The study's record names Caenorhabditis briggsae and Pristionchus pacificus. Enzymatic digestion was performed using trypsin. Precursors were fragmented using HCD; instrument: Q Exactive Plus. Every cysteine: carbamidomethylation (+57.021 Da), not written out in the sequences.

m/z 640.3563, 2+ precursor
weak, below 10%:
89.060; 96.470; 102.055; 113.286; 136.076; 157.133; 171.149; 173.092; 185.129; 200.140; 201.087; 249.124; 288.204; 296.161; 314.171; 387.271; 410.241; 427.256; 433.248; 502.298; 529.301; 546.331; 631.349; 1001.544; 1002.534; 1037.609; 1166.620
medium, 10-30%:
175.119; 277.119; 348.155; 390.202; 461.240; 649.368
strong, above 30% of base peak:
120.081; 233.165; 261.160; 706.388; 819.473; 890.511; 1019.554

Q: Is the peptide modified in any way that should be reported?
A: No, none.

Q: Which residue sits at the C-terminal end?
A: Residue: arginine (R).

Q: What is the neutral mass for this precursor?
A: Mass (neutral) 1278.698 Da, computed as (m/z − 1.00728) × 2.

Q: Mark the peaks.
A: {"y1+": 175.119, "y2+": 288.204, "y3+": 387.271, "y4+": 502.298, "y5+": 649.368, "y6+": 706.388, "y7+": 819.473, "y7++": 410.241, "y8+": 890.511, "y9+": 1019.554, "y10+": 1166.620, "b2+": 261.160, "b3+": 390.202, "b4+": 461.240, "b6+": 631.349, "y9-H2O+": 1001.544, "y9-NH3+": 1002.534, "a2+": 233.165, "a4+": 433.248, "int. AI-CO": 157.133, "int. EA-CO": 173.092, "int. AI": 185.129, "int. EA": 201.087, "int. FE-CO": 249.124, "int. FE": 277.119, "int. EAI-H2O": 296.161, "int. EAI": 314.171, "int. FEA": 348.155, "Imm-E": 102.055, "Imm-F": 120.081}

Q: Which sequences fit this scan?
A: LFEAIGFDVLR - confident